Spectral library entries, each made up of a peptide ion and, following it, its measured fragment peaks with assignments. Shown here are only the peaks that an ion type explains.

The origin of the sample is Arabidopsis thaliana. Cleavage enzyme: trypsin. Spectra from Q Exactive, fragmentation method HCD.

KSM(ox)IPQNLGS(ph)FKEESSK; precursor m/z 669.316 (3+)
198.12 (2)(b2-18) 216.13 (2)(b2) 226.12 (4)(int. PQ)
234.14 (3)(y2) 235.07 (11)(int. SM(ox)) 299.17 (1)(b3-64)
321.18 (4)(y3) 340.16 (4)(int. PQN) 348.16 (5)(int. SM(ox)I)
351.19 (1)(b6(2+)) 363.17 (2)(b3) 408.21 (4)(b7(2+))
412.26 (2)(b4-64) 427.72 (5)(y7(2+)) 448.26 (5)(a4)
450.22 (3)(y4) 453.25 (2)(int. IPQN) 458.24 (1)(b4-18)
462.23 (2)(y8-98(2+)) 464.75 (2)(b8(2+)) 476.25 (13)(b4)
490.74 (6)(y9-98(2+)) 547.28 (4)(y10-98(2+)) 573.31 (1)(b5)
579.26 (4)(y5) 596.27 (2)(y10(2+)) 604.30 (2)(y11-98(2+))
636.66 (100)(precursor-98(3+)) 647.98 (8)(precursor-64(3+)) 663.31 (5)(precursor-18(3+))
663.64 (10)(precursor-17(3+)) 701.36 (6)(b6) 707.36 (3)(y6)
716.86 (19)(y13-98(2+)) 751.41 (1)(b7-64) 756.84 (1)(y13-18(2+))
765.85 (11)(y13(2+)) 773.40 (2)(y14-98(2+)) 773.90 (3)(y14-98(2+) 13C)
798.38 (2)(b7-17) 815.41 (9)(b7) 843.39 (1)(b14(2+))
846.92 (1)(y15-98(2+)) 854.43 (2)(y7) 881.43 (1)(b16-98(2+))
881.93 (2)(b16-98(2+) 13C) 890.43 (7)(y16-98(2+)) 895.91 (1)(y15(2+))
923.44 (2)(y8-98) 928.49 (2)(b8) 939.42 (4)(y16(2+))
980.47 (18)(y9-98) 985.51 (1)(b9) 1021.42 (1)(y8)
1054.54 (2)(b10-98) 1078.44 (3)(y9) 1093.55 (3)(y10-98)
1207.59 (3)(y11-98) 1432.70 (2)(y13-98)
How sure: almost certain, 99%

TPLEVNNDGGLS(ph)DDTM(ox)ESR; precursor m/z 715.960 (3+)
171.11 (14)(a2) 175.12 (16)(y1) 183.15 (8)(int. PL-28)
199.11 (14)(b2) 211.14 (7)(int. PL) 215.14 (6)(int. LE-28)
217.08 (5)(int. DT) 243.13 (9)(int. LE) 262.15 (23)(y2)
294.18 (4)(b3-18) 312.19 (4)(b3) 320.14 (7)(y5(2+))
340.19 (7)(int. PLE) 391.19 (13)(y3) 439.25 (5)(int. PLEV)
441.23 (22)(b4) 469.68 (16)(y8-98(2+)) 526.22 (22)(y9-98(2+))
538.23 (18)(y4) 540.30 (19)(b5) 554.73 (19)(y10-98(2+))
575.28 (8)(y5-64) 583.24 (15)(y11-98(2+)) 639.28 (20)(y5)
640.76 (5)(y12-98(2+)) 641.26 (6)(y12-98(2+) 13C) 654.35 (13)(b6)
683.30 (100)(precursor-98(3+)) 690.31 (10)(y6-64) 754.30 (20)(y6)
768.39 (7)(b7) 804.33 (5)(y15-98(2+)) 805.34 (10)(y7-64)
866.39 (4)(b8-17) 869.33 (8)(y7) 883.42 (12)(b8)
925.40 (4)(y17-98(2+)) 938.35 (21)(y8-98) 979.45 (10)(b10-18)
997.46 (23)(b10) 1036.33 (29)(y8) 1051.43 (14)(y9-98)
1108.46 (10)(y10-98) 1165.48 (11)(y11-98)
How sure: almost certain, 99%